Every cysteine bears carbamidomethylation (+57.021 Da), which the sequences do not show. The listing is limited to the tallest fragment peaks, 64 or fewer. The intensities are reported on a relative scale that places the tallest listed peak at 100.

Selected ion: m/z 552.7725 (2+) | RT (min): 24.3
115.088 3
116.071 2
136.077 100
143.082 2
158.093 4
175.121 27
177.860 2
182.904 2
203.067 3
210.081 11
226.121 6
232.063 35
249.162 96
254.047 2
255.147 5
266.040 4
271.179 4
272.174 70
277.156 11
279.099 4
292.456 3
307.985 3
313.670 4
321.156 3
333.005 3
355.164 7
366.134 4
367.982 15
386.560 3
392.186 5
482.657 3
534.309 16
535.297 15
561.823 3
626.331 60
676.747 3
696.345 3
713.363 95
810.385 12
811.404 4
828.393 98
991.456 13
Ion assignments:
  175.12 y1 +R
  272.17 y2 +P
  626.33 y5 +PQE
  313.67 y5++
  713.36 y6 +S
  828.39 y7 +D
  991.46 y8 +Y
  277.16 b2 +LY
  392.19 b3 +D
  158.09 y1-NH3
  255.15 y2-NH3
  810.39 y7-H2O
  249.16 a2
  203.07 DS internal
  226.12 PQ internal
  279.10 YD internal
  355.16 PQE internal
  366.13 YDS internal
  136.08 Y immonium
Putative peptide: LYDSPQEPR
Est. probability: 0.99
Chemical formula: C48H73N13O17 | Matched intensity: 81% | Cleavages seen: 6 of 8 | Source protein: Docking protein 2 (DOK2, O60496) | Position in protein: 356-364 | Species: Homo sapiens | Neutral mass: 1103.530 Da

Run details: The sample originates from Homo sapiens. Fragmentation method: HCD.